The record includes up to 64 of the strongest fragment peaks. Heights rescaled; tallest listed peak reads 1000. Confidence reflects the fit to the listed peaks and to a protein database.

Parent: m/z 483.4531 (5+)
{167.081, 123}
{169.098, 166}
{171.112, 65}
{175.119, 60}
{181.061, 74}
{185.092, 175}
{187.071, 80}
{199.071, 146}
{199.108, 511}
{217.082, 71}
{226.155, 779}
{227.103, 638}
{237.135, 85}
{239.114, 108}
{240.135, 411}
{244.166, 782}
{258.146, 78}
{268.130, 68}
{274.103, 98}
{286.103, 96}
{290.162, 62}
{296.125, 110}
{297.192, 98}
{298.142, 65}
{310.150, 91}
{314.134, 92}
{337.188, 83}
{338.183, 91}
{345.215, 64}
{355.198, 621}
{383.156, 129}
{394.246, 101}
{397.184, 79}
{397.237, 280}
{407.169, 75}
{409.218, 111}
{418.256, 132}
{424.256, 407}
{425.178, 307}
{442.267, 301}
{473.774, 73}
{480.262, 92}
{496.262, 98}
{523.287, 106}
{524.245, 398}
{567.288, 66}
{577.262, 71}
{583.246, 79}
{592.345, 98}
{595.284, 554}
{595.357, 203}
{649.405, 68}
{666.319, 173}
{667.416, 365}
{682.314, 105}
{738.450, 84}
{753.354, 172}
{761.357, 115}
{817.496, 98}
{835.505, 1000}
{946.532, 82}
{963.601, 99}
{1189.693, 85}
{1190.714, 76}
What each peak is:
| m/z | ion |
|---|---|
| 244.17 | y2 +PK |
| 345.22 | y3 +T |
| 442.27 | y4 +P |
| 667.42 | y6 +PK |
| 738.45 | y7 +A |
| 835.51 | y8 +P |
| 418.26 | y8²⁺ |
| 963.60 | y9 +K |
| 1189.69 | y11 +PE |
| 595.36 | y11²⁺ |
| 397.24 | y11³⁺ |
| 274.10 | b3 +SAD |
| 583.25 | b6 +ATH |
| 682.31 | b7 +V |
| 753.35 | b8 +A |
| 577.26 | b12²⁺ |
| 226.16 | y2-H2O |
| 424.26 | y4-H2O |
| 649.41 | y6-H2O |
| 817.50 | y8-H2O |
| 296.13 | int. PSE-H2O |
| 297.19 | int. KPA |
| 298.14 | int. APE |
| 310.15 | int. ATH |
| 314.13 | int. PSE |
| 337.19 | int. PEK-H2O |
| 338.18 | int. THV |
| 355.20 | int. PEK |
| 394.25 | int. KPAP |
| 409.22 | int. ATHV |
| 425.18 | int. DATH |
| 523.29 | int. PEKPA |
| 592.35 | int. PAPKPT |
Proposed peptide: SADATHVAPSESAPEKPAPKPTPK (0.99)
Molecular formula: C105H169N29O36; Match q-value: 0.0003; Neutral mass: 2412.229 Da

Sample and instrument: Proteolysis was carried out with trypsin. These are HCD spectra.